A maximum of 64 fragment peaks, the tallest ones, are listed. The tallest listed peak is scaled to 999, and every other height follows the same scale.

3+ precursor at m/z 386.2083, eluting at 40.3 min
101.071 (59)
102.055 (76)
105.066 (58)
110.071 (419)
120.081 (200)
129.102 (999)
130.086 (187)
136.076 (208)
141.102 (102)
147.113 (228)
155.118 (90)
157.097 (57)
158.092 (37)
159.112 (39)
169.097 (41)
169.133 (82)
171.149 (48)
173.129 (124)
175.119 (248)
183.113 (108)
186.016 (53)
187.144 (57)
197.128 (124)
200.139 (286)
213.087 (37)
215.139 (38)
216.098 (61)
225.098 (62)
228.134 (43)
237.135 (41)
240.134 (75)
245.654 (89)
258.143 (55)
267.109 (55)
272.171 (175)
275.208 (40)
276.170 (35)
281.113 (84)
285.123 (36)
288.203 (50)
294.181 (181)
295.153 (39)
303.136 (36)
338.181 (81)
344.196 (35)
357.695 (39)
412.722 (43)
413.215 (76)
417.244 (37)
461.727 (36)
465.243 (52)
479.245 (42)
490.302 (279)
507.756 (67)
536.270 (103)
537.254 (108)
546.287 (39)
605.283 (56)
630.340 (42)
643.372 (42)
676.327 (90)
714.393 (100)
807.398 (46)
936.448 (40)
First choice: NLSQSHPVFK
How sure: 99%
PTMs: none; Formula: C52H81N15O15; Share of listed intensity explained: 52%; Cleavages seen: 6 of 9; Precursor neutral mass: 1155.603 Da; Residues the ladder does not order: N1-L2, S3-Q4, S5-H6
Ions assigned: {"147.113": "y1", "294.181": "y2", "197.128": "y3²⁺", "490.302": "y4", "245.654": "y4²⁺", "714.393": "y6", "465.243": "y8²⁺", "228.134": "b2", "129.102": "y1-H2O", "130.086": "y1-NH3", "276.170": "y2-H2O", "412.722": "y7-H2O²⁺", "413.215": "y7-NH3²⁺", "200.139": "a2", "344.196": "int(PVF)", "101.071": "immonium Q", "110.071": "immonium H", "120.081": "immonium F"}

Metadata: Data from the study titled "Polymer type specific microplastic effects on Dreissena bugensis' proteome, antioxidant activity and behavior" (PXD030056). Species sampled: Dreissena rostriformis bugensis. Recorded for this sample: material: digestive gland. Cleavage enzyme: trypsin. Data acquired on Q Exactive HF-X.